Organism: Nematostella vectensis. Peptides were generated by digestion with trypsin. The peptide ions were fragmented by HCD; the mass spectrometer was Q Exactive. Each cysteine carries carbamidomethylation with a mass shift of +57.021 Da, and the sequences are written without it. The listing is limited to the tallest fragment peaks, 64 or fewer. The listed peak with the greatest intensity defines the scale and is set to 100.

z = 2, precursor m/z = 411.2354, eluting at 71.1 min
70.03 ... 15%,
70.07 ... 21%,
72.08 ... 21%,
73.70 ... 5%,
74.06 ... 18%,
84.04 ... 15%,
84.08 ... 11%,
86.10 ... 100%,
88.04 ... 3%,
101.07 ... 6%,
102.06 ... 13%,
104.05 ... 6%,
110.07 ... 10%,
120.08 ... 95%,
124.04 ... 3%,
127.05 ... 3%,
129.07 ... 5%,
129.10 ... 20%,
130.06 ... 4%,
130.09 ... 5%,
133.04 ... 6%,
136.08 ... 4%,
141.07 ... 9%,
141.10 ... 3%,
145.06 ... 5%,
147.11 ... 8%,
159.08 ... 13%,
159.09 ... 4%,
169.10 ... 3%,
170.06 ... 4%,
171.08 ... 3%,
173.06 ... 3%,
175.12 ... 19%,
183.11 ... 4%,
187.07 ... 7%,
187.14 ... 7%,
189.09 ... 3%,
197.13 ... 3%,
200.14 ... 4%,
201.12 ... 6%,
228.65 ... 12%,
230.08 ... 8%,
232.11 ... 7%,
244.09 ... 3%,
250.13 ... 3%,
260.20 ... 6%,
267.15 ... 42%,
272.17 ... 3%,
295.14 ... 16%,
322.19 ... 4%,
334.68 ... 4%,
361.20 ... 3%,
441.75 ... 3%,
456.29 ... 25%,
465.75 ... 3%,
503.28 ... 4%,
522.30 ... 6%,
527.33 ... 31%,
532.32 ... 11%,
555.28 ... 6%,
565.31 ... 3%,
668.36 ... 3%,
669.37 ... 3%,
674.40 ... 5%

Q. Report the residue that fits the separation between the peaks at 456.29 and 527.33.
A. Delta = 71.04; match: alanine (A) (residue mass 71.04).

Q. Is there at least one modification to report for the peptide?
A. None.

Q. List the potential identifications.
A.
  FFAPAIR (confidence 0.95)

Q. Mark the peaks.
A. 175.12 is y(1); 456.29 is y(4); 228.65 is y(4)^2; 527.33 is y(5); 674.40 is y(6); 295.14 is b(2); 267.15 is a(2); 141.10 is int AP-CO; 169.10 is int AP; 70.07 is P immonium; 86.10 is L/I immonium; 120.08 is F immonium

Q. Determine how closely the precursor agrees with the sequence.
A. Using the theoretical m/z of 411.2371, one obtains an error of -4.0 ppm.